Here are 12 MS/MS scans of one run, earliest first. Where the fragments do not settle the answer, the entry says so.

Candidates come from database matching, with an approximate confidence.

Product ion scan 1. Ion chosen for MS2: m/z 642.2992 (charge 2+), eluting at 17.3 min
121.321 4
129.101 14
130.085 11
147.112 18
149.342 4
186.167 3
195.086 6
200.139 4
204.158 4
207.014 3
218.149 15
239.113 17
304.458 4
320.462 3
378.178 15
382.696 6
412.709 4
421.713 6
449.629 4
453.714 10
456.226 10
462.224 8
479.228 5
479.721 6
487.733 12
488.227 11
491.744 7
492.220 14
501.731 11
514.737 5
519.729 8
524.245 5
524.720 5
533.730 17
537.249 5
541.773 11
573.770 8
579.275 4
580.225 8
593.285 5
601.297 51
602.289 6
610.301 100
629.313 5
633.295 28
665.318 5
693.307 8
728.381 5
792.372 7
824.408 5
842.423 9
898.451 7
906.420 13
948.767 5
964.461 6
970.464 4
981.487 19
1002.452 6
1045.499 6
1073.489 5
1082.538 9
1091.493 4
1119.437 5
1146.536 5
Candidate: HTM[+15.9949]H[+57.0215]IVNC[+57.0215]AK
Assignment confidence: medium, 75%
Not ruled out: something unlisted (very low, 25%)
Labelled peaks:
y1 147.112
y2 218.149
y3 378.178
y4 492.220
y7 898.451
y9 1146.536
y9++ 573.770
b2 239.113
b4 580.225
b5 693.307
b6 792.372
b7 906.420
b7++ 453.714
b8++ 533.730
y1-H2O 129.101
y1-NH3 130.085
y2-H2O 200.139
y8-CH4SO 981.487
y8-NH3++ 514.737
y9-CH4SO 1082.538
y9-CH4SO++ 541.773
b5-CH4SO 629.313
b6-CH4SO 728.381
b7-CH4SO 842.423
b8-CH4SO 1002.452
b8-H2O++ 524.720
b9-CH4SO 1073.489
a5 665.318
prec-CH4SO++ 610.301
prec-H2O++ 633.295

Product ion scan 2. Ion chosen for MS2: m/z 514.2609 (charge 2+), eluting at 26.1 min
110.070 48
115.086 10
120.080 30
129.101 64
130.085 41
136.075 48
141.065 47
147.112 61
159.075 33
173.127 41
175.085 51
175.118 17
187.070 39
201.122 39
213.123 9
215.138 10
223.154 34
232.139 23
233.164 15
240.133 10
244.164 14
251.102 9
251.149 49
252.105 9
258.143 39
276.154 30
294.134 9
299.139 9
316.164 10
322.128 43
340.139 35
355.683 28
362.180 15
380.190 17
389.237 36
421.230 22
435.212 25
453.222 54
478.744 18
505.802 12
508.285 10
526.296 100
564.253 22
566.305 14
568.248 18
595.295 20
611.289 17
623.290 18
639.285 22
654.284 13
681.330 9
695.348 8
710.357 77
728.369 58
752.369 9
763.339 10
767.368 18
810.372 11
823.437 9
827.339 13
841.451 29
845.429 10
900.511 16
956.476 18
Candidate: ADLW[+15.9949]HIEK
Assignment confidence: fairly high, 90%
Modified residues: oxidation on W4
Chemical formula: C47H70N12O14
Theoretical neutral mass: 1026.5134 Da
Matched intensity: 62%
Bond coverage: 7 of 7
Labelled peaks:
y1 147.112
y2 276.154
y3 389.237
y4 526.296
y5 728.369
y6 841.451
y6++ 421.230
y7 956.476
y7++ 478.744
b2 187.070
b5 639.285
b6 752.369
y1-H2O 129.101
y1-NH3 130.085
y2-H2O 258.143
y4-H2O 508.285
y5-H2O 710.357
y5-H2O++ 355.683
y6-H2O 823.437
a2 159.075
a5 611.289
int HI-CO 223.154
int HI 251.149
int LW[+15.9949] 316.164
int W[+15.9949]H 340.139
int HIE-H2O 362.180
int HIE 380.190
int LW[+15.9949]H 453.222
int LW[+15.9949]HI 566.305
int DLW[+15.9949]H 568.248
imm H 110.070

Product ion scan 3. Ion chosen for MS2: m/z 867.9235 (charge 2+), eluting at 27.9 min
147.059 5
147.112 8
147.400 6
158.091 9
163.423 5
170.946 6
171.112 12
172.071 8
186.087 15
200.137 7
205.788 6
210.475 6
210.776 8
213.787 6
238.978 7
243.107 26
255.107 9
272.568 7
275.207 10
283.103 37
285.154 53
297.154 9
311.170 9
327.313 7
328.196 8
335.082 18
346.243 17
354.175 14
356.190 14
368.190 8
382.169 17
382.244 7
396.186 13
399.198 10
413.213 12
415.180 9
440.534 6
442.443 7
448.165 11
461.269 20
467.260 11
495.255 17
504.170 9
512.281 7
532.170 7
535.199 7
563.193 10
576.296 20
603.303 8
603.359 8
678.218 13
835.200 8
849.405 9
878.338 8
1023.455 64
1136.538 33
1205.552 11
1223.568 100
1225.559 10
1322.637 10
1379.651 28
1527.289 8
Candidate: IGNAGVSIC[+71.0371]C[+57.0215]LDDAKK
Assignment confidence: fairly high, 90%
Modified residues: propionamide on C9 and carbamidomethylation on C10
Chemical formula: C71H123N21O25S2
Theoretical neutral mass: 1733.8440 Da
Matched intensity: 68%
Bond coverage: 13 of 15
Labelled peaks:
y1 147.112
y2 275.207
y3 346.243
y4 461.269
y5 576.296
y7 849.405
y8 1023.455
y9 1136.538
y10 1223.568
y11 1322.637
y12 1379.651
b2 171.112
b3 285.154
b4 356.190
b5 413.213
b6 512.281
y10-H2O 1205.552
b5-NH3 396.186
b6-NH3 495.255
a4 328.196
int NA-CO 158.091
int GN 172.071
int NA 186.087
int AK 200.137
int GNA 243.107
int C[+71.0371]C[+57.0215] 335.082
int LDDA 415.180
int IC[+71.0371]C[+57.0215] 448.165
int C[+57.0215]LDD 504.170
int SIC[+71.0371]C[+57.0215] 535.199
int C[+71.0371]C[+57.0215]LD 563.193

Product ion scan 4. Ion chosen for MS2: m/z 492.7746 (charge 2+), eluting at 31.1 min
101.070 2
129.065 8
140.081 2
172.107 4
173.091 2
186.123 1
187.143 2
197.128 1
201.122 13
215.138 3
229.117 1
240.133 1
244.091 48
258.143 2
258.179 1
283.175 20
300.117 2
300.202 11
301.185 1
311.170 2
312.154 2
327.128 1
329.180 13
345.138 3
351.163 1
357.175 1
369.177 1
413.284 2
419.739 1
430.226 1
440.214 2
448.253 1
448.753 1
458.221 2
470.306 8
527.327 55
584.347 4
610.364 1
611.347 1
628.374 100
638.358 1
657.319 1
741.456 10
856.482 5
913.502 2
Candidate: AGDITGGLPR[+28.0313]
Assignment confidence: fairly high, 90%
Modified residues: dimethylation on R10
Chemical formula: C42H73N13O14
Theoretical neutral mass: 983.5400 Da
Matched intensity: 90%
Bond coverage: 8 of 9
Labelled peaks:
y2 300.202
y3 413.284
y4 470.306
y5 527.327
y6 628.374
y7 741.456
y8 856.482
y9 913.502
b2 129.065
b3 244.091
b4 357.175
b5 458.221
y1-NH3 186.123
y2-NH3 283.175
y6-H2O 610.364
y6-NH3 611.347
y8-H2O++ 419.739
y9-H2O++ 448.253
b5-H2O 440.214
a2 101.070
a4 329.180
a5 430.226
int IT-CO 187.143
int IT-H2O 197.128
int DI-CO 201.122
int IT 215.138
int DI 229.117

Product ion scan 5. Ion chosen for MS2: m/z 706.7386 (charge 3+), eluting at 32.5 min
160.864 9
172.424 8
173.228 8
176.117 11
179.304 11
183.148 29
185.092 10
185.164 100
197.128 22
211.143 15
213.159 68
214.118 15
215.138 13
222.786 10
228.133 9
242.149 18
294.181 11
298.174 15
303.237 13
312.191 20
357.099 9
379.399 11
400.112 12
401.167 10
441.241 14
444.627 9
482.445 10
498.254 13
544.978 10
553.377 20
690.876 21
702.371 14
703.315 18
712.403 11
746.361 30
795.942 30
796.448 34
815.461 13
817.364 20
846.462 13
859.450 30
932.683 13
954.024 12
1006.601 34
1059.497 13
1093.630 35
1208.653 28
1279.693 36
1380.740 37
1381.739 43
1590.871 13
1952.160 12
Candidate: IVLTTPLTADSPINEHLK[+28.0313]K
Assignment confidence: fairly high, 85%
Not ruled out: IVLTTPLTADSPINEHLKK[+28.0313] (very low, 5%)
Modified residues: dimethylation on K18
Chemical formula: C96H164N24O29
Theoretical neutral mass: 2117.2096 Da
Matched intensity: 65%
Bond coverage: 10 of 18
Labelled peaks, taking the likeliest candidate:
y2 303.237
y4 553.377
y8 1006.601
y9 1093.630
y10 1208.653
y11 1279.693
y12 1380.740
y12++ 690.876
y14 1590.871
y14++ 795.942
y15++ 846.462
b2 213.159
a2 185.164
int PL-CO 183.148
int SP 185.092
int LT-H2O 197.128
int PL 211.143
int LT 215.138
int IN 228.133
int TPL-H2O 294.181
int SPI 298.174
int TPL 312.191
int PLTAD 498.254
y14++ 13C 796.448
y12 13C 1381.739

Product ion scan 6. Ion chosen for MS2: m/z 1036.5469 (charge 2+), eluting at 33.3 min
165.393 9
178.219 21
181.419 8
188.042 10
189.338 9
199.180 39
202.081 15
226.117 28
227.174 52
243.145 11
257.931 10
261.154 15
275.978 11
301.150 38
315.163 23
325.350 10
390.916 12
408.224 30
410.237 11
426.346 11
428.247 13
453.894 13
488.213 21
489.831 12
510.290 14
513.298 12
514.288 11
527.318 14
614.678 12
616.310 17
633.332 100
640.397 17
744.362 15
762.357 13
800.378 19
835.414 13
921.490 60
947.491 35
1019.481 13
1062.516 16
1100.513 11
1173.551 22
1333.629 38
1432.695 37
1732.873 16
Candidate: LLISNVVE[+14.0157]QDGKEPQFNK
Assignment confidence: fairly high, 90%
Modified residues: methylation on E8
Chemical formula: C92H150N24O30
Theoretical neutral mass: 2071.0950 Da
Matched intensity: 60%
Bond coverage: 8 of 17
Labelled peaks:
y2 261.154
y3 408.224
y5 633.332
y8 947.491
y9 1062.516
y11 1333.629
y12 1432.695
b2 227.174
b6 640.397
y2-H2O 243.145
y5-NH3 616.310
y6-H2O 744.362
y10-NH3 1173.551
a2 199.180
int SN 202.081
int PQ 226.117
int SNV 301.150
int ISN 315.163
int LISN 428.247

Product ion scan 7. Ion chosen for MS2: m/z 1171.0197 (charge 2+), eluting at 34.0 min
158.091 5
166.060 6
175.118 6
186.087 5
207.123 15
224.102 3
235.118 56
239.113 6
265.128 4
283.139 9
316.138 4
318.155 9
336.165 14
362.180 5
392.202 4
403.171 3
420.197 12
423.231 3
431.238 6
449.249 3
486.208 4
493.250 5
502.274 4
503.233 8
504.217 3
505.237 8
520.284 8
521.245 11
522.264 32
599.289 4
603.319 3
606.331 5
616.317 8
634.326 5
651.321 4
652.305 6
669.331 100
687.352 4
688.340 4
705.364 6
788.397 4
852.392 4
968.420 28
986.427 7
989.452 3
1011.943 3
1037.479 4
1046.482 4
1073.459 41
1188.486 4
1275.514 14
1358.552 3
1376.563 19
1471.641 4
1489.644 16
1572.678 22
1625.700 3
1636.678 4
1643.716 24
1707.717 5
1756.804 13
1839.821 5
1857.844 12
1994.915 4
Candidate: NAPHTLAM[+15.9949]LTSDSW[+15.9949]DFPYSR
Assignment confidence: medium, 75%
Not ruled out: something unlisted (very low, 25%)
Labelled peaks:
y1 175.118
y4 522.264
y5 669.331
y7 986.427
y8 1073.459
y9 1188.486
y10 1275.514
y11 1376.563
y12 1489.644
y13 1636.678
y14 1707.717
b2 186.087
b3 283.139
b4 420.197
b5 521.245
b6 634.326
b7 705.364
b8 852.392
y4-NH3 505.237
y5-H2O 651.321
y5-NH3 652.305
y7-H2O 968.420
y11-H2O 1358.552
y12-H2O 1471.641
y13-CH4SO 1572.678
y14-CH4SO 1643.716
y15-CH4SO 1756.804
y16-CH4SO 1857.844
y17-CH4SO 1994.915
b3-H2O 265.128
b4-NH3 403.171
b5-H2O 503.233
b5-NH3 504.217
b6-H2O 616.317
b7-H2O 687.352
b7-NH3 688.340
b8-CH4SO 788.397
a2 158.091
a4 392.202
a5 493.250
a6 606.331
int PH-CO 207.123
int PH 235.118
int HT 239.113
int PHT-H2O 318.155
int PHT 336.165
int HTLA 423.231
int PHTL 449.249
int PHTLA 520.284

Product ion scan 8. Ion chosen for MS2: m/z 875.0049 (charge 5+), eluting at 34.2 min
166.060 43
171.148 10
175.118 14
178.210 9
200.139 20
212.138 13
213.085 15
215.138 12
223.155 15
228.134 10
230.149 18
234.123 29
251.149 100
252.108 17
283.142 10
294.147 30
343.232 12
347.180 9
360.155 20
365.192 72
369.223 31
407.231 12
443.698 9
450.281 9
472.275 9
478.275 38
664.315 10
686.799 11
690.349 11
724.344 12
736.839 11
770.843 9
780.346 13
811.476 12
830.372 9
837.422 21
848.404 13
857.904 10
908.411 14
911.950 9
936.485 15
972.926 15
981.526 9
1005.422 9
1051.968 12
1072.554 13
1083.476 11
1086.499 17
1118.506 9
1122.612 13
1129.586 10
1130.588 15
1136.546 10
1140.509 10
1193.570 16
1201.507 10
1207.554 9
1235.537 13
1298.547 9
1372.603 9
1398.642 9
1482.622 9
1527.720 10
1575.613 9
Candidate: IHNLPDFVYFNHSQHVSVAGVEC[+57.0215]QTC[+57.0215]HGPVQEFEIM[+15.9949]K as its M+1 isotope
Assignment confidence: fairly high, 85%
Not ruled out: something unlisted (very low, 15%)
Modified residues: carbamidomethylation on C23, carbamidomethylation on C26 and oxidation on M36
Chemical formula: C193H285N53O58S3
Theoretical neutral mass: 4369.0143 Da
Matched intensity: 44%
Bond coverage: 8 of 36
Labelled peaks:
y2 294.147
y3 407.231
b2 251.149
b3 365.192
b4 478.275
b6 690.349
b7 837.422
b8 936.485
y2-CH4SO 230.149
y3-CH4SO 343.232
y4-CH4SO 472.275
y10-CH4SO 1129.586
y12-H2O++ 736.839
y13-CH4SO 1527.720
b3-H2O 347.180
a2 223.155
a4 450.281
int VAG 228.134
int PDF 360.155
y10-CH4SO 13C 1130.588

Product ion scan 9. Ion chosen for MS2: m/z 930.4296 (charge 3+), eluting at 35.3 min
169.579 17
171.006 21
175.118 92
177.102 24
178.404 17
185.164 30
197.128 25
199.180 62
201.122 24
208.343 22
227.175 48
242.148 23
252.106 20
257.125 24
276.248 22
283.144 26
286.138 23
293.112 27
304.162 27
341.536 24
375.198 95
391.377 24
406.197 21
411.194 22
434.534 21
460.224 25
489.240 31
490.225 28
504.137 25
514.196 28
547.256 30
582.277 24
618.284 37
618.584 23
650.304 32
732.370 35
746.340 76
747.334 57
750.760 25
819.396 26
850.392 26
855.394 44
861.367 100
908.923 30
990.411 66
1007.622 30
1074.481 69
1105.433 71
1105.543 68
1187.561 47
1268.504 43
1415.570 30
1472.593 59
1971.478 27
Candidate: LLQQSDKYELVGFYDEN[+0.9840]QENAER
Assignment confidence: fairly high, 95%
Modified residues: deamidation on N17
Chemical formula: C121H181N31O45
Theoretical neutral mass: 2788.2828 Da
Matched intensity: 50%
Bond coverage: 14 of 22
Labelled peaks:
y1 175.118
y2 304.162
y3 375.198
y4 489.240
y5 618.284
y6 746.340
y7 861.367
y8 990.411
y9 1105.433
y10 1268.504
y11 1415.570
y12 1472.593
b2 227.175
b9 1105.543
a2 199.180
int LQ 242.148
int QQ 257.125
int YE 293.112
int YEL 406.197

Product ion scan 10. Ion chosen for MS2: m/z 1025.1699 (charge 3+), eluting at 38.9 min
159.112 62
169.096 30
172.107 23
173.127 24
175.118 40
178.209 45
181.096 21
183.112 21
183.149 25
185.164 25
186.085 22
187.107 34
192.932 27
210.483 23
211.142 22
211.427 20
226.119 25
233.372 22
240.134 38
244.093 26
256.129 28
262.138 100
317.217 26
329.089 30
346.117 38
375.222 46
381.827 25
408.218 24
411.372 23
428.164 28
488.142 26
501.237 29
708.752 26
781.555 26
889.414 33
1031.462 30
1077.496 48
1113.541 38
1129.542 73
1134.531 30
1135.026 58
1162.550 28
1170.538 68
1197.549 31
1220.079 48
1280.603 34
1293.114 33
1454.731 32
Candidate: SVEDEVTNRVPASFLQEHDN[+0.9840]AVFILDK
Assignment confidence: medium, 70%
Not ruled out: SVEDEVTNRVPASFLQ[+0.9840]EHDNAVFILDK (very low, 5%); something unlisted (very low, 25%)
Labelled peaks, taking the likeliest candidate:
y2 262.138
y3 375.222
b2 187.107
b10 1129.542
b19++ 1077.496
b20++ 1135.026
b21++ 1170.538
b22++ 1220.079
b2-H2O 169.096
b12-NH3 1280.603
a2 159.112
int PAS 256.129

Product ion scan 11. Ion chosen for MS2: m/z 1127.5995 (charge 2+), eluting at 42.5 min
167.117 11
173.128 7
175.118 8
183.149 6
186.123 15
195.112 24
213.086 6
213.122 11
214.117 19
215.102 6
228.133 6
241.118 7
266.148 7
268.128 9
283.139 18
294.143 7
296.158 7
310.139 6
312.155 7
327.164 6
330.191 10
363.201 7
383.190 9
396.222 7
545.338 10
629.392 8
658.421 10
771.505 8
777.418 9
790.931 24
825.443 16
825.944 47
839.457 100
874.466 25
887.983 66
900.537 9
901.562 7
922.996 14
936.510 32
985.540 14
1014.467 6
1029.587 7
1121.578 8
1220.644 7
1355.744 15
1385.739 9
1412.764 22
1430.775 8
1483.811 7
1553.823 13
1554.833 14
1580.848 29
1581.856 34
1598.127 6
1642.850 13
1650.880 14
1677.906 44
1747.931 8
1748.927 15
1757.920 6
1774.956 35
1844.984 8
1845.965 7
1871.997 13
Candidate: DVAPPPPPAGPTQEELLTQIR[+28.0313]
Assignment confidence: low, 45%
Not ruled out: something unlisted (low, 55%)
Labelled peaks:
y4 545.338
y5 658.421
y6 771.505
y8 1029.587
y11 1355.744
y12 1412.764
y13 1483.811
y14 1580.848
y14++ 790.931
y15 1677.906
y15++ 839.457
y16 1774.956
y16++ 887.983
y17 1871.997
y17++ 936.510
b2 215.102
b4 383.190
y1-NH3 186.123
y16-NH3 1757.920
b3-H2O 268.128
int PP-CO 167.117
int PP 195.112
int APP 266.148
int PTQ 327.164
int APPP 363.201
y14 13C 1581.856

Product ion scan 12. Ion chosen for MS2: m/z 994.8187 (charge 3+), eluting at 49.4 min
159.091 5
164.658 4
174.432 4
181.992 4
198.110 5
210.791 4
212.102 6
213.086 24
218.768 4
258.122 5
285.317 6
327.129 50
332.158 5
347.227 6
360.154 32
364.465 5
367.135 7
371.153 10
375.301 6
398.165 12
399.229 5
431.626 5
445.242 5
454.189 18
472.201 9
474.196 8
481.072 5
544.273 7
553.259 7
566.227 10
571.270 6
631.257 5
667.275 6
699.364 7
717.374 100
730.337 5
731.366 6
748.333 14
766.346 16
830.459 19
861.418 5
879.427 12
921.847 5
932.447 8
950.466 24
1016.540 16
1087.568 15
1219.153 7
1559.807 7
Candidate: N[+0.9840]NHQATVIAPNDFPDFLAWLPGSETVK
Assignment confidence: medium, 70%
Not ruled out: NN[+0.9840]HQATVIAPNDFPDFLAWLPGSETVK (very low, 20%)
Labelled peaks, taking the likeliest candidate:
y3 347.227
y7 717.374
y8 830.459
y9 1016.540
y10 1087.568
y14 1559.807
b3 367.135
b5 566.227
b6 667.275
b7 766.346
b8 879.427
b9 950.466
y7-H2O 699.364
b7-H2O 748.333
b8-H2O 861.418
b9-H2O 932.447
int PN 212.102
int PD 213.086
int AW 258.122
int PND 327.129
int DFP 360.154
int PGSE 371.153
int APND 398.165
int PGSET 472.201
int PNDF 474.196
int PDFLA 544.273
int PGSETV 571.270
imm W 159.091

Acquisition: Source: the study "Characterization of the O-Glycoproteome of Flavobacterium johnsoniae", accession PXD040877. The sample analysed here came from Flavobacterium johnsoniae UW101. Experimental condition: strain: UW101; material: soluble fraction; extract: SDS-PAGE gel bands, trypsin digest. The digest was prepared with trypsin. Instrument: Orbitrap Fusion Lumos.